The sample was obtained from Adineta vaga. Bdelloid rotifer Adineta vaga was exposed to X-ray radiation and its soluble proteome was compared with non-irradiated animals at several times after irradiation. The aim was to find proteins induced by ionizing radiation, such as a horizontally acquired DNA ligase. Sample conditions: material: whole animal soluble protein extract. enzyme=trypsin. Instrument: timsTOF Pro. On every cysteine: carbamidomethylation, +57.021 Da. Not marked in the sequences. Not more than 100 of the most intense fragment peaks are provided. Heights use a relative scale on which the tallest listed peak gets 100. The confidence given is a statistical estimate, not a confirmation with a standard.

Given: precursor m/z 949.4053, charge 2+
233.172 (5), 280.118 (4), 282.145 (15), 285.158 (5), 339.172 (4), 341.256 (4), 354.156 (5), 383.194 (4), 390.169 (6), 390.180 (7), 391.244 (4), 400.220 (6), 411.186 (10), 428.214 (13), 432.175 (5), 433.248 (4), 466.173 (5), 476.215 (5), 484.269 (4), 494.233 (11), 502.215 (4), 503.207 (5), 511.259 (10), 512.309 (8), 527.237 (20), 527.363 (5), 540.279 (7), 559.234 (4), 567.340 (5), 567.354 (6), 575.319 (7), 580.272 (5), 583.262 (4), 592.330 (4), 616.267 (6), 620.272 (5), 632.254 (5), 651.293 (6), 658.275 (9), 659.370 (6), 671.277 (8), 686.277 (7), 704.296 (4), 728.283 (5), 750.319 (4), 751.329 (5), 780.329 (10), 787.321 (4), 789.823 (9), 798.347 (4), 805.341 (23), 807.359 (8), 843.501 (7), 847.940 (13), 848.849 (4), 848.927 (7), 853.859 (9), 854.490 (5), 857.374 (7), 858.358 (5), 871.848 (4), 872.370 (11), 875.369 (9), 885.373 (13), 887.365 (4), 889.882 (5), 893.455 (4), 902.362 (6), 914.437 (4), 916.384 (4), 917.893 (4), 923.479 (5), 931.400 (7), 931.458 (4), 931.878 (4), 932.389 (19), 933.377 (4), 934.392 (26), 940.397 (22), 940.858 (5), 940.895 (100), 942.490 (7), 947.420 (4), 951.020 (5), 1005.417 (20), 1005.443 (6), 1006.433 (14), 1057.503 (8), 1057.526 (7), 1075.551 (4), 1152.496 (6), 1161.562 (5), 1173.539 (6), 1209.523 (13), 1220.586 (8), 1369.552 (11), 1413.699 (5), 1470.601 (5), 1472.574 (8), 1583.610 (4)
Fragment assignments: 390.18 -> y3 +SFH, 527.24 -> y4 +H, 658.28 -> y5 +M, 805.34 -> y6 +F, 934.39 -> y7 +E, 1005.42 -> y8 +A, 503.21 -> y8++, 1152.50 -> y9 +F, 1209.52 -> y10 +G, 1369.55 -> y11 +C, 1470.60 -> y12 +T, 885.37 -> y15++ +GLE, 428.21 -> b4, 798.35 -> b14++, 787.32 -> y6-H2O, 916.38 -> y7-H2O, 282.15 -> b3-NH3, 411.19 -> b4-NH3, 511.26 -> b5-H2O, 671.28 -> b6-H2O, 875.37 -> b8-H2O, 789.82 -> b14-NH3++, 400.22 -> a4, 940.40 -> prec-H2O++, 940.90 -> prec-NH3++, 466.17 -> int(TCGF)
Candidate sequences:
#1 QGLETCGFAEFMHSFH (99%)
Modified residues: only the fixed ones | Molecular formula: C84H116N22O25S2 | Precursor error: +2.0 ppm | Intensity explained: 46% | Bond coverage: 12 of 15 | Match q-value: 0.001 | Neutral mass: 1896.796 Da | Peptide ends: one end was not made by the enzyme | Residues whose order the peaks leave open: G2-E4, F15-H16